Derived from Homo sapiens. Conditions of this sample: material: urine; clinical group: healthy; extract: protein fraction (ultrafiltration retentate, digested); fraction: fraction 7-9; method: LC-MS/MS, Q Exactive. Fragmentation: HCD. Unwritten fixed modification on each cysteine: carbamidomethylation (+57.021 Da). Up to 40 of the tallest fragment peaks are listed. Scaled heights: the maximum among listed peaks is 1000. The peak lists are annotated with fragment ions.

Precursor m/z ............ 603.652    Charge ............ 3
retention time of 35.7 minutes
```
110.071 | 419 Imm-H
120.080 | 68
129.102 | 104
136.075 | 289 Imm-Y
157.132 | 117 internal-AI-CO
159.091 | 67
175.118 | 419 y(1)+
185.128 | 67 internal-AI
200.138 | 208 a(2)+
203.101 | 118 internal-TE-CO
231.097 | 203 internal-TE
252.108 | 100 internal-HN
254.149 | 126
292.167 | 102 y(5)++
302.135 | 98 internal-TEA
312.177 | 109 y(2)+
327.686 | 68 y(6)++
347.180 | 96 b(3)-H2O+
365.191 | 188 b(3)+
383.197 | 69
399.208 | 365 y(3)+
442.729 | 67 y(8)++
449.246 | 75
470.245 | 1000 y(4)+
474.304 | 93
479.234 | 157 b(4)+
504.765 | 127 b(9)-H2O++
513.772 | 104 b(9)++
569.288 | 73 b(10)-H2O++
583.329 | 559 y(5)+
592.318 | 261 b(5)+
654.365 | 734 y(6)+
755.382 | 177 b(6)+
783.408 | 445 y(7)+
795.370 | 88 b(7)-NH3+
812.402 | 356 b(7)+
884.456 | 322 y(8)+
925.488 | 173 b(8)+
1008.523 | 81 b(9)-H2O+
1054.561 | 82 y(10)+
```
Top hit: NLHNLYGLTEAIASHR (confidence 99%)
Modified residues: none | Molecular formula: C79H125N25O24 | Theoretical neutral mass: 1807.9329 Da | Intensity explained: 93% | Source protein: Lysosomal alpha-glucosidase (GAA, P10253) | Residues: 570-585 | Species: Homo sapiens | Neutral mass: 1807.934 Da | Order taken from the database: N1-H3